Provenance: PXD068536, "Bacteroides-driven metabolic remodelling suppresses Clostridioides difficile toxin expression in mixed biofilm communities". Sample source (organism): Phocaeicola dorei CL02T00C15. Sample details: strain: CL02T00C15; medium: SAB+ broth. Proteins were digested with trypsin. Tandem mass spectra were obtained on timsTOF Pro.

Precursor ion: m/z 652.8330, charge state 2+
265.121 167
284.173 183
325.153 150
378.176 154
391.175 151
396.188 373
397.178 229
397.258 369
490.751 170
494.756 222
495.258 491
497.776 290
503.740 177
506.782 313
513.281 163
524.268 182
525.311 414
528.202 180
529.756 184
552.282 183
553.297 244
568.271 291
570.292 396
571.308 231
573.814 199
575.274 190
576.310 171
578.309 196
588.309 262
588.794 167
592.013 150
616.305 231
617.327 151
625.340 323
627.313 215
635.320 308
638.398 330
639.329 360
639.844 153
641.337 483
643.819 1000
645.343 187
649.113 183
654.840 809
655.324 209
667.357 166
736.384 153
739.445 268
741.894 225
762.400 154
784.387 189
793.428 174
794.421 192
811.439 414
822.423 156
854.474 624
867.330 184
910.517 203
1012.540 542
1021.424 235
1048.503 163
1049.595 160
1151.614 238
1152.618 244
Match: EYGTDTIQIHK (99%)
Elemental formula: C57H89N15O20
Peaks accounted for:
265.121 a2
284.173 y2
397.258 y3
497.776 y9-H2O^2
506.782 y9^2
525.311 y4
588.309 y10^2
638.398 y5
643.819 parent-H2O^2
739.445 y6
854.474 y7
1012.540 y9